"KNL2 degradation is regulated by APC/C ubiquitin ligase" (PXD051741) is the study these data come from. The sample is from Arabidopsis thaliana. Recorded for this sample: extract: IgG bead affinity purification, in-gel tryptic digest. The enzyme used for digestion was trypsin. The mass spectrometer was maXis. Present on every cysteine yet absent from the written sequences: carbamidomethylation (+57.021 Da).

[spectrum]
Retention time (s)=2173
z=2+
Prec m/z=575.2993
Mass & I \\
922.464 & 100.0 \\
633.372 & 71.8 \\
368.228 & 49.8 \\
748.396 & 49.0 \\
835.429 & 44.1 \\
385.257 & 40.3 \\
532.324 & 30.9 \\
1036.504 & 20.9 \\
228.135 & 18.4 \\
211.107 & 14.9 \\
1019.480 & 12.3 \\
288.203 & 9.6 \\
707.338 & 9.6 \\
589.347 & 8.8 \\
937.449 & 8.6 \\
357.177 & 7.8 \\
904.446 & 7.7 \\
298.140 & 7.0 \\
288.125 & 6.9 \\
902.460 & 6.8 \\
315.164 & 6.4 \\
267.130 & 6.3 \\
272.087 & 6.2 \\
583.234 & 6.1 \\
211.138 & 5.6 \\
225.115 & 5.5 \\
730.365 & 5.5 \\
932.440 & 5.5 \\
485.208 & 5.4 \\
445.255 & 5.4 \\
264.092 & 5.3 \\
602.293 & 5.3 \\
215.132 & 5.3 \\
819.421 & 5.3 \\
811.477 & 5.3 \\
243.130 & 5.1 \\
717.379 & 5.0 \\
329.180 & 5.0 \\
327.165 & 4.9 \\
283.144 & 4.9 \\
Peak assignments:
211.107: b2-NH3
228.135: b2
288.203: y2
298.140: b3-NH3
315.164: b3
368.228: y3-NH3
385.257: y3
532.324: y4
633.372: y5
748.396: y6
835.429: y7
904.446: y8-H2O
922.464: y8
1019.480: y9-NH3
1036.504: y9
Putative IDs: {"LNSSDTFPLR": "99%"}
PTMs: none; Chemical formula: C50H80N14O17; Explained intensity: 76%; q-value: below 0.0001; Measured neutral mass: 1148.584 Da